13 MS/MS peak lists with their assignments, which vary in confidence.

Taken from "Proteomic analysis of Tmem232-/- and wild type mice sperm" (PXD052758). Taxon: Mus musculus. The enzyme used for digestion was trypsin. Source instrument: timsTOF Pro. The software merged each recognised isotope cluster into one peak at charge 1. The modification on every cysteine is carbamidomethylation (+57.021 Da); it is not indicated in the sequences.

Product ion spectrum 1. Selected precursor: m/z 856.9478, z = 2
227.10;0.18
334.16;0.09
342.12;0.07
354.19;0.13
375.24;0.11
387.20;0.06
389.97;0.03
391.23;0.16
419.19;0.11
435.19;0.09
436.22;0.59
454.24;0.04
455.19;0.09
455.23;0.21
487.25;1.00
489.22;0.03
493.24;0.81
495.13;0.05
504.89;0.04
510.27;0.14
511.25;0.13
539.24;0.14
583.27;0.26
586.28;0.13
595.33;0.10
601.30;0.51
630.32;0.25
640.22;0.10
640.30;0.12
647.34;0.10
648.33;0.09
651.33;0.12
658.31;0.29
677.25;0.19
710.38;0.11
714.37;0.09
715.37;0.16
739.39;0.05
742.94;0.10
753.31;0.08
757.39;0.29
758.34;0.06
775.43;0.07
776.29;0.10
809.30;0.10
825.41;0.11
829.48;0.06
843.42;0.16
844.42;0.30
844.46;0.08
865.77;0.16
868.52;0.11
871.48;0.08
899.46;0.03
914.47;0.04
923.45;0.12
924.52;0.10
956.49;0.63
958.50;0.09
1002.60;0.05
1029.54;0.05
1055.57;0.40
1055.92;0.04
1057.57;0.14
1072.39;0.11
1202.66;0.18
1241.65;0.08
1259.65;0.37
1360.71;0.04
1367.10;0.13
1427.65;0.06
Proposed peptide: (pyro)-QQLTGFVIELNPENK (secure)
Modifications: cyclisation to pyroglutamate on the N-terminus
Molecular formula: C77H121N19O25
Precursor mass error: +1.7 ppm
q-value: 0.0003
Residues the ladder does not order: Q1-L3, P12-K15
Fragment annotation: 487.25 -> y4+ | 601.30 -> y5+ | 714.37 -> y6+ | 843.42 -> y7+ | 956.49 -> y8+ | 1055.57 -> y9+ | 1202.66 -> y10+ | 1259.65 -> y11+ | 630.32 -> y11++ | 1360.71 -> y12+ | 454.24 -> b4+ | 511.25 -> b5+ | 658.31 -> b6+ | 757.39 -> b7+ | 583.27 -> y5-H2O+ | 825.41 -> y7-H2O+ | 1241.65 -> y11-H2O+ | 436.22 -> b4-H2O+ | 493.24 -> b5-H2O+ | 640.30 -> b6-H2O+ | 739.39 -> b7-H2O+ | 455.19 -> int(NPEN)

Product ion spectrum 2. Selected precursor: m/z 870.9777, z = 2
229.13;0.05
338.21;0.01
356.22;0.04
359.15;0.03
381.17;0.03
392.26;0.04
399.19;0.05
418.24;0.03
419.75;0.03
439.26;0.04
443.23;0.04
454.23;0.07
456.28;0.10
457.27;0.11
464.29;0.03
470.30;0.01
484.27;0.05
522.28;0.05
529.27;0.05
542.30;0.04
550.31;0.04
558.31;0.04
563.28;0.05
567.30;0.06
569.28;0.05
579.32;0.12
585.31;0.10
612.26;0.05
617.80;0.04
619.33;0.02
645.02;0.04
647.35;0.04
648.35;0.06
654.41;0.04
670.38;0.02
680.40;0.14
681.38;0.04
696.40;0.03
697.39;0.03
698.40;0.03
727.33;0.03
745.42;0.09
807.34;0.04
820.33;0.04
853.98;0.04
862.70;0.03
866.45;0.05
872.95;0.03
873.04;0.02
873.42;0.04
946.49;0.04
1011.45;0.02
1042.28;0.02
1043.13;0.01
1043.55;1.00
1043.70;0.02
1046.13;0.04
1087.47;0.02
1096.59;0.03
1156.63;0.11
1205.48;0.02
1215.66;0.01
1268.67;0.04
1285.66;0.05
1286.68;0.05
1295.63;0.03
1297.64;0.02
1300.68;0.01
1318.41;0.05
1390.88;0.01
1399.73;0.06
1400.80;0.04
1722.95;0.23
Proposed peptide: QTLLELPSNVVEGSVR (probable)
Modifications: none
Molecular formula: C75H129N21O26
Precursor mass error: -0.5 ppm
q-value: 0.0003
Residues the ladder does not order: Q1-L4, S8-N9, V10-E12, G13-R16
Fragment annotation: 418.24 -> y4+ | 745.42 -> y7+ | 946.49 -> y9+ | 1043.55 -> y10+ | 522.28 -> y10++ | 1156.63 -> y11+ | 1285.66 -> y12+ | 456.28 -> b4+ | 585.31 -> b5+ | 698.40 -> b6+ | 529.27 -> y5-H2O+ | 1268.67 -> y12-NH3+ | 567.30 -> b5-H2O+ | 680.40 -> b6-H2O+ | 681.38 -> b6-NH3+ | 338.21 -> int(LLE-H2O) | 356.22 -> int(LLE)

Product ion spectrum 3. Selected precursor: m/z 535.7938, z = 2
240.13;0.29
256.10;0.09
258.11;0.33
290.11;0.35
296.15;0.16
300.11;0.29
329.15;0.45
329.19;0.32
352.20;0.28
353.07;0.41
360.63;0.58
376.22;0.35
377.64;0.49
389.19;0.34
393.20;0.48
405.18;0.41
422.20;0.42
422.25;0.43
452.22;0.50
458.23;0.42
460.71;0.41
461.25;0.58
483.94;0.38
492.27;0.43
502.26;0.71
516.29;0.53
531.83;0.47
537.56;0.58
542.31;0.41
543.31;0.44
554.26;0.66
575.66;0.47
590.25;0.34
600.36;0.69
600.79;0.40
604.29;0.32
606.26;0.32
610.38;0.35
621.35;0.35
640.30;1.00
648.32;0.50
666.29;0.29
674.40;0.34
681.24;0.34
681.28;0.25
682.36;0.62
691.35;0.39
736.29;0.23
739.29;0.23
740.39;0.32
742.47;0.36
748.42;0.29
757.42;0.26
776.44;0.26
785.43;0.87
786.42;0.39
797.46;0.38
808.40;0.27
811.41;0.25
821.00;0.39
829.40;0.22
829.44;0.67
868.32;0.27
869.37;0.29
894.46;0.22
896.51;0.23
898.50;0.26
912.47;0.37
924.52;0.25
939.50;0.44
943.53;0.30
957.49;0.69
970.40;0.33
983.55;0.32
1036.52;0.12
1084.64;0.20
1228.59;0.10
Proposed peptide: no confident match

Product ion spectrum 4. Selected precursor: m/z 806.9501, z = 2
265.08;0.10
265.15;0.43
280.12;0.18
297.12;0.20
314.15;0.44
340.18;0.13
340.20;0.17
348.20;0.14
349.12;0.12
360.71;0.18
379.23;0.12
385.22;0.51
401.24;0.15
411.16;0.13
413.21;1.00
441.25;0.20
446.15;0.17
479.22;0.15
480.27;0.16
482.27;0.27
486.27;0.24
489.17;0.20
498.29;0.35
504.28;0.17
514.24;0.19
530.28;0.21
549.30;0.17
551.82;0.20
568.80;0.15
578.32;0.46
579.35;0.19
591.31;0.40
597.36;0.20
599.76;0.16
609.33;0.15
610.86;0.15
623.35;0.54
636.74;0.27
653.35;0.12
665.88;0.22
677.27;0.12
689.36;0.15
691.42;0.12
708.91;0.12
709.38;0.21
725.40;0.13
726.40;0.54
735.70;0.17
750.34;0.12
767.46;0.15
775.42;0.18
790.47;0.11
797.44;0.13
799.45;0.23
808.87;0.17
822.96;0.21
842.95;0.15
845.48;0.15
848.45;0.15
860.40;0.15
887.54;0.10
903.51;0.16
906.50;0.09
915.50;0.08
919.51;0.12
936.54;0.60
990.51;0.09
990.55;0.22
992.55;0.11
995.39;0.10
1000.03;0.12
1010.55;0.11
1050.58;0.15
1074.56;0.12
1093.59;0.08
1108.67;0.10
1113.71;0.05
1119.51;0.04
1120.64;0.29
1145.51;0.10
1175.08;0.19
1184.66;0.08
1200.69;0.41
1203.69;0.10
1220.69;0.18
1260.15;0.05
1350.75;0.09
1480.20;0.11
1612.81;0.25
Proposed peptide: no confident match

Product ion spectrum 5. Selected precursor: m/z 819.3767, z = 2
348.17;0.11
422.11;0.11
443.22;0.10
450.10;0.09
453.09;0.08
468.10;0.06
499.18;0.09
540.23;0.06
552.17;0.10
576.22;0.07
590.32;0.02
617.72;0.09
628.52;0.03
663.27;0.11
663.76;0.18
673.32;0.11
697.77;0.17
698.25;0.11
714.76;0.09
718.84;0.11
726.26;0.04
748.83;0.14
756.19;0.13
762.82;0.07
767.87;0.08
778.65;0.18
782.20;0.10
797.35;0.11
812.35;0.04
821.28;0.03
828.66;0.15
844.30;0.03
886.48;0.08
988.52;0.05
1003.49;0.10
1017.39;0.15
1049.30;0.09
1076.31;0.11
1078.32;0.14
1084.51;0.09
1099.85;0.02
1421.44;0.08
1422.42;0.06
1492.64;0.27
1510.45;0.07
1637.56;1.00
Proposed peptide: no peptide assigned

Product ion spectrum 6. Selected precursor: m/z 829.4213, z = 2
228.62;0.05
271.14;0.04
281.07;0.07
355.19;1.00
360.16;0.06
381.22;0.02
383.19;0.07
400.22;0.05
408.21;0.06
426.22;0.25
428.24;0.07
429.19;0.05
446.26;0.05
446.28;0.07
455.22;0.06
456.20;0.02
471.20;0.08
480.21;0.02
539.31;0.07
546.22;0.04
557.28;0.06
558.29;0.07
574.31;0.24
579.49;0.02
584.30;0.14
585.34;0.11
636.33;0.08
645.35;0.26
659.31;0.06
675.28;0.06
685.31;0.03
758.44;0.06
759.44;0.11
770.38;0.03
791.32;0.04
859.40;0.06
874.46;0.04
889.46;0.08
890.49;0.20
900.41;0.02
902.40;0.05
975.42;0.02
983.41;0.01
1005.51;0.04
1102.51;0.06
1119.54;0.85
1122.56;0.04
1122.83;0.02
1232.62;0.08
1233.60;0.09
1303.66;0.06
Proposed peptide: not identified

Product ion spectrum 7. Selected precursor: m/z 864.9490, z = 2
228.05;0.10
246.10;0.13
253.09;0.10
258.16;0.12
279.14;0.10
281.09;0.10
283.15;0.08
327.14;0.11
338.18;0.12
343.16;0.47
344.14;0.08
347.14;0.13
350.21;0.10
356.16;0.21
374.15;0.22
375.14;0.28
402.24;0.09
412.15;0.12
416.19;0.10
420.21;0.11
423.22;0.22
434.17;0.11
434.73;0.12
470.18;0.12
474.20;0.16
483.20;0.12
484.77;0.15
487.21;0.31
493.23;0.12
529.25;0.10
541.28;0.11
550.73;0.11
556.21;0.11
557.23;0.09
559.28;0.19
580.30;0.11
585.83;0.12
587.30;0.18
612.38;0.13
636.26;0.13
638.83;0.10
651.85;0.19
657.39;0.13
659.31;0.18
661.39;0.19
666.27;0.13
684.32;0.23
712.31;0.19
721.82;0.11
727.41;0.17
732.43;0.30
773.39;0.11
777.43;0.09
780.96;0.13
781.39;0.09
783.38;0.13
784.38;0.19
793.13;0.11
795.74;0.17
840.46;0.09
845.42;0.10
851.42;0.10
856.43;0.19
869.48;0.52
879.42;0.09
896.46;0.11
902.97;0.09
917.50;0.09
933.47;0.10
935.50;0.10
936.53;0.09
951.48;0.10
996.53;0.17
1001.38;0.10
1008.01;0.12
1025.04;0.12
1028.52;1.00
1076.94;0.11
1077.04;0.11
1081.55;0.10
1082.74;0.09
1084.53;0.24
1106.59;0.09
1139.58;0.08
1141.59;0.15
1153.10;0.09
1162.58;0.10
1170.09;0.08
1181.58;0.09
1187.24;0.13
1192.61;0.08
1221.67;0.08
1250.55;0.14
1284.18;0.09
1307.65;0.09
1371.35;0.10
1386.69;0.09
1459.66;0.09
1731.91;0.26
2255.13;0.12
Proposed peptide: none found

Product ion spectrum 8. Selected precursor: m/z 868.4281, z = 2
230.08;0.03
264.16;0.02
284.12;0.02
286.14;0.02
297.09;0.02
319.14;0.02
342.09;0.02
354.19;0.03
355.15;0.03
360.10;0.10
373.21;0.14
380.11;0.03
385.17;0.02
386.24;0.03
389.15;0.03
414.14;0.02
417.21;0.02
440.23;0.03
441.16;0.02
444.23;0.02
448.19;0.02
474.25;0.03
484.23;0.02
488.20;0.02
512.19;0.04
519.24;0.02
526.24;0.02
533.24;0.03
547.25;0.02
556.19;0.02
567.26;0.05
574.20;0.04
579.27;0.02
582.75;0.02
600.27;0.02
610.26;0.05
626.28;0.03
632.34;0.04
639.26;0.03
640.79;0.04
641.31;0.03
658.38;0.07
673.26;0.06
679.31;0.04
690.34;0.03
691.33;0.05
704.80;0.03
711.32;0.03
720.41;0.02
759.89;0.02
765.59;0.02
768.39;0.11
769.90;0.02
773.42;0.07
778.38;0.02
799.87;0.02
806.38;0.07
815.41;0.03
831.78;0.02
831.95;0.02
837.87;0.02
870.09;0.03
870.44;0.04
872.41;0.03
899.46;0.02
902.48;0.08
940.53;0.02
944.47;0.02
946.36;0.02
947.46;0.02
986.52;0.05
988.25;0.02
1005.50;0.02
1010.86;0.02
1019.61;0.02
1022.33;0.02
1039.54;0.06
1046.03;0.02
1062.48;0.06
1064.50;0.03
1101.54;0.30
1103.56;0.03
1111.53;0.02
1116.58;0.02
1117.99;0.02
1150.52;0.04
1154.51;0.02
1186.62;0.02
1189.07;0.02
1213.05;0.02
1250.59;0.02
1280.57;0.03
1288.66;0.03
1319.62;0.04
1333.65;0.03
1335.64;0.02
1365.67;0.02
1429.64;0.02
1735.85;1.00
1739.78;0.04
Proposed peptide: none found

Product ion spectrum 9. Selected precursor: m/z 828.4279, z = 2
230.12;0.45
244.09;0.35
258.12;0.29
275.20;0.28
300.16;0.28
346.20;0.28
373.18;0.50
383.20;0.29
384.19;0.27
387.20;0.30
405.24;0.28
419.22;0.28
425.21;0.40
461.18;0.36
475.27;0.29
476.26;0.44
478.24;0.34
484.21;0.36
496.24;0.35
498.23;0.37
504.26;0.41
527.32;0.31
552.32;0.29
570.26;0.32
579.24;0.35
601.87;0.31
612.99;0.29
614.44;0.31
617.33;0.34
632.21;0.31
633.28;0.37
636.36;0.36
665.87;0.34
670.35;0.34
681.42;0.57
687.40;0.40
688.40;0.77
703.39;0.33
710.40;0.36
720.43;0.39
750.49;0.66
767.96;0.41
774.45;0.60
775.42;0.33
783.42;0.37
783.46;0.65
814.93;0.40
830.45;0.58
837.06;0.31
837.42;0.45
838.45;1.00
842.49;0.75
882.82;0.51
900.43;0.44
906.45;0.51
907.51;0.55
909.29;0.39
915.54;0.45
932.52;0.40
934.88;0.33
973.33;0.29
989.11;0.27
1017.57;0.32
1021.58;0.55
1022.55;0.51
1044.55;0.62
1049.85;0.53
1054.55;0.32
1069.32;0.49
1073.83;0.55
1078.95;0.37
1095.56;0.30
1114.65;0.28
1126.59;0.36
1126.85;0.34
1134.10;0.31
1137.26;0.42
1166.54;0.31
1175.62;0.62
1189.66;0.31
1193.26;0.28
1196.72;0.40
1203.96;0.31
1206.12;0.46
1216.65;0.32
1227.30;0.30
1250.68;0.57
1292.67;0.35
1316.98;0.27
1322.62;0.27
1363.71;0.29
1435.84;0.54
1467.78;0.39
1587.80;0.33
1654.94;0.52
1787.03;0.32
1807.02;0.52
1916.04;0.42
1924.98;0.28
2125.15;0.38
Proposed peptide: FVAWMNGLSVYQIK (uncertain)
Fragment annotation: 907.51 -> y8+ | 1021.58 -> y9+ | 504.26 -> b4+ | 476.26 -> a4+

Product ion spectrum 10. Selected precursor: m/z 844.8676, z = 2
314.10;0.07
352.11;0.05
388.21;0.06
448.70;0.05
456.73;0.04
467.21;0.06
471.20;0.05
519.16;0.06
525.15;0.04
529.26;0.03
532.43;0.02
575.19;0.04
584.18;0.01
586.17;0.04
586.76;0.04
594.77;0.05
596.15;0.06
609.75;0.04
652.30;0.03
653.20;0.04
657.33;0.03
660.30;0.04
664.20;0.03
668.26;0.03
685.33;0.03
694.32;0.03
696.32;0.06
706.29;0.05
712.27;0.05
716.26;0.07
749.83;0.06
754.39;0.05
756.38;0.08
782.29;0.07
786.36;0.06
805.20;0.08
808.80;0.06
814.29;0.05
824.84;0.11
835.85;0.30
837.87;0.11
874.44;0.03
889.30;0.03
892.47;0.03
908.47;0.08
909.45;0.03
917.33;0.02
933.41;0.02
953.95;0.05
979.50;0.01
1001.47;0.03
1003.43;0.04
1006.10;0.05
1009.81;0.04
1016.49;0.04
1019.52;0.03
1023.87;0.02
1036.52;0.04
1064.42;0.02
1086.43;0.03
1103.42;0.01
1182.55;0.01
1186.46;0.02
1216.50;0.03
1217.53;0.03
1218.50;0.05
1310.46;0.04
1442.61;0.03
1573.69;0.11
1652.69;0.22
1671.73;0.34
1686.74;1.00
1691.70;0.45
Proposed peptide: not identified

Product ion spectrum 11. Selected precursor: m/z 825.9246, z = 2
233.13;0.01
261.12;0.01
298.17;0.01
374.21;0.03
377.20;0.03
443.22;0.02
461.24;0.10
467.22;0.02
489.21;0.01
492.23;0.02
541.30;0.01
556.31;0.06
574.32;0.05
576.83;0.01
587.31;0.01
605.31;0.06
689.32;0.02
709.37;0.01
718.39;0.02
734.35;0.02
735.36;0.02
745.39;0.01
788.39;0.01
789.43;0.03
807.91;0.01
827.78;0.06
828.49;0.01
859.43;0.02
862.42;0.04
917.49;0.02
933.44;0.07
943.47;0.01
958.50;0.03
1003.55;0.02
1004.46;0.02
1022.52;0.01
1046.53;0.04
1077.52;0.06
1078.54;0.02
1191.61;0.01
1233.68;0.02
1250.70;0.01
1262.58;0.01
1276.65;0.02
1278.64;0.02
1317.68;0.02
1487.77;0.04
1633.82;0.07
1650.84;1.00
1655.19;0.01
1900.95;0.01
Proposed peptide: no reliable match

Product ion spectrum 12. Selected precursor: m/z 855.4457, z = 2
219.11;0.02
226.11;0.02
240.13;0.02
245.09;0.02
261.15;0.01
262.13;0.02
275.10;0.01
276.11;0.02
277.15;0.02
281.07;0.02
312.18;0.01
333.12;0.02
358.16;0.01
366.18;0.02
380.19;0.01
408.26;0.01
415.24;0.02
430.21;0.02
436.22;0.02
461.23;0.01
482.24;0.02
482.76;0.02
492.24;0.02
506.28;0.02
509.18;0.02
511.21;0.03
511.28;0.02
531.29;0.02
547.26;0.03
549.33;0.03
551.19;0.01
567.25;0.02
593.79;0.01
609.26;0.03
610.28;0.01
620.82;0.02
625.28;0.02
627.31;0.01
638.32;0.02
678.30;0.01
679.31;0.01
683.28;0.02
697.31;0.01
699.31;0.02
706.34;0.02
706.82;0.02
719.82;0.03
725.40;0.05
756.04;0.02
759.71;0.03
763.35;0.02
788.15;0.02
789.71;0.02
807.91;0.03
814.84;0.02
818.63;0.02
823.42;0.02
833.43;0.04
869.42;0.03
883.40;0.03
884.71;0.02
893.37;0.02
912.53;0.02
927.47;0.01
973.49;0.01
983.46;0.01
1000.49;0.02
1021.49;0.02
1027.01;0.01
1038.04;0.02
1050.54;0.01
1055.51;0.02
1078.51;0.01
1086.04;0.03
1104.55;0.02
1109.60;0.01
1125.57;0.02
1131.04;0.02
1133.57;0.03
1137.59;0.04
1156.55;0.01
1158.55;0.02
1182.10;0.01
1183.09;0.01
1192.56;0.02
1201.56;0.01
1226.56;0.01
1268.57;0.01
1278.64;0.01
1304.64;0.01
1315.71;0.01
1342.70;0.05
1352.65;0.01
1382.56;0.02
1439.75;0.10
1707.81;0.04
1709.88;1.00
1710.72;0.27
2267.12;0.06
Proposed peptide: no peptide assigned

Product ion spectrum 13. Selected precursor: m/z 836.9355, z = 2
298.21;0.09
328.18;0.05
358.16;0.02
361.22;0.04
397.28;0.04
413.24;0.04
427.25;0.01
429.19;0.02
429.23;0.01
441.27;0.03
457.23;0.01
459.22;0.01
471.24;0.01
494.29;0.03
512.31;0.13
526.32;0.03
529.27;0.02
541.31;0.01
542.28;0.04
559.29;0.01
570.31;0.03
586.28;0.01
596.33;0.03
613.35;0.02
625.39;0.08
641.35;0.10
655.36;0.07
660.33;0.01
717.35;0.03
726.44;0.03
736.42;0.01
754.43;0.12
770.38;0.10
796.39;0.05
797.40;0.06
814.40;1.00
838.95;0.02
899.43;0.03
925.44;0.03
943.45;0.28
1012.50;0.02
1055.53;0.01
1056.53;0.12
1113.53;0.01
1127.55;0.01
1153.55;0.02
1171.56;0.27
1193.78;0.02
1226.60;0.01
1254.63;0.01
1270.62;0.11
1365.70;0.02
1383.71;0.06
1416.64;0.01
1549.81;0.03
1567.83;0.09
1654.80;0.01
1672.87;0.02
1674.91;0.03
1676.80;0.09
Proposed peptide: unknown